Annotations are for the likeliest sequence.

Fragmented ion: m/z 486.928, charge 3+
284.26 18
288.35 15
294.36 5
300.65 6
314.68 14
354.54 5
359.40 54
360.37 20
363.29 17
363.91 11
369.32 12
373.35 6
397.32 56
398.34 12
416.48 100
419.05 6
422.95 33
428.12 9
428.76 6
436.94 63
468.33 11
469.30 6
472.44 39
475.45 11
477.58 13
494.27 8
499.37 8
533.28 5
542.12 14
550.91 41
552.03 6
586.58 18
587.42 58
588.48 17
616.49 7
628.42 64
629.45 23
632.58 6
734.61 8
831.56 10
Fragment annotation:
416.48	y7++
628.42	b5+
436.94	b7++
587.42	y5+
359.40	y3+
550.91	b9++
472.44	y4+
629.45	b5+ iso1
586.58	b10++
588.48	y5+ iso1
363.29	b6++
288.35	y2+
314.68	b5++
831.56	y7+
499.37	b4+
734.61	y6+
494.27	b8++
294.36	y5++
Best candidate: VRENEPFDIALR (99%)
Share of listed intensity explained: 67%
Cleavages seen: 7 of 11

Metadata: The digest was prepared with trypsin. MS2 resolution: low (0.5 m/z tolerance).